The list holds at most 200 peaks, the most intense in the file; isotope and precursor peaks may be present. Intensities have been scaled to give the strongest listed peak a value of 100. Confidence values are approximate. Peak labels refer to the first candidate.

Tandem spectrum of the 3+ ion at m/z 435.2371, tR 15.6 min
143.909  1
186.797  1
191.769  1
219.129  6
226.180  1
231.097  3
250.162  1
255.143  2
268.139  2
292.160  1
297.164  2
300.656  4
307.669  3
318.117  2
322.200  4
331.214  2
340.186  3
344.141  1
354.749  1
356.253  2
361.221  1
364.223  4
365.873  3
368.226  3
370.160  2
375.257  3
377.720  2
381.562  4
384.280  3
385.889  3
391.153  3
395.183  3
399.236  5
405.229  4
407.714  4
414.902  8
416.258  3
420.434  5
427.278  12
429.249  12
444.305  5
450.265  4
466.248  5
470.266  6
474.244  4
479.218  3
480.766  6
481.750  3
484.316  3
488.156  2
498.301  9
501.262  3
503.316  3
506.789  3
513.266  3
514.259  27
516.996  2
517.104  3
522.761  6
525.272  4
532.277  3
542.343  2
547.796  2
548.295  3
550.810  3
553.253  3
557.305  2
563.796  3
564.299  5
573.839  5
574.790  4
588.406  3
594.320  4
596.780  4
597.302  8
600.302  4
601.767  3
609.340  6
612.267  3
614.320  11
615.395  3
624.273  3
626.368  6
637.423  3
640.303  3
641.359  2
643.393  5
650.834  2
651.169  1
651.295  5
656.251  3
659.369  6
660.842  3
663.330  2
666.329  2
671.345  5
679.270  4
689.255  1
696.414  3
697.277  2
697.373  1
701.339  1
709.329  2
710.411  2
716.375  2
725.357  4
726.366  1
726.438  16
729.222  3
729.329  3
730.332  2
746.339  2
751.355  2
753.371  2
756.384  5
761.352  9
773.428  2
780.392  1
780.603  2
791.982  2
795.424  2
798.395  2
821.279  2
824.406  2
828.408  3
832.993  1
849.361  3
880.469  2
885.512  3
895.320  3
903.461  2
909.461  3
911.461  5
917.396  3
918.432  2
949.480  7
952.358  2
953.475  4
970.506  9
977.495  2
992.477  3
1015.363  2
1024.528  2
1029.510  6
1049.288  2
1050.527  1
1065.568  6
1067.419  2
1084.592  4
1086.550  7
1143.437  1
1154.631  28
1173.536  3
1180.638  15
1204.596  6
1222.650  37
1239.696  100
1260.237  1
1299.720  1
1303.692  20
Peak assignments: 331.214 -> y2 +RR, 444.305 -> y3 +L, 643.393 -> y5 +QA, 322.200 -> y5++, 399.236 -> b3 +RLE, 514.259 -> b4 +D, 395.183 -> b6++ +M[Oxidation]Q, 427.278 -> y3-NH3, 626.368 -> y5-NH3, 726.438 -> y6-CH4SO, 970.506 -> y8-CH4SO, 597.302 -> b5-CH4SO, 725.357 -> b6-CH4SO, 1303.692 -> parent, 726.366 -> b6-CH4SO isotope
Suggested sequence: RLEDM[Oxidation]QALRR, 0.90
Modified residues: oxidation on M5
Theoretical neutral mass: 1302.6827 Da
Error: +5.2 ppm
Backbone bonds with an ion: 6 of 9
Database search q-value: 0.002
Protein: Misshapen-like kinase 1 (MINK1, Q8N4C8)
Protein positions: 429-438
Species: Homo sapiens
Observed mass: 1302.689 Da
Stretches of unproven order: R1-E3

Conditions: Material from Homo sapiens was analysed. Proteolytic enzyme: trypsin. Spectrometer: timsTOF Pro 2.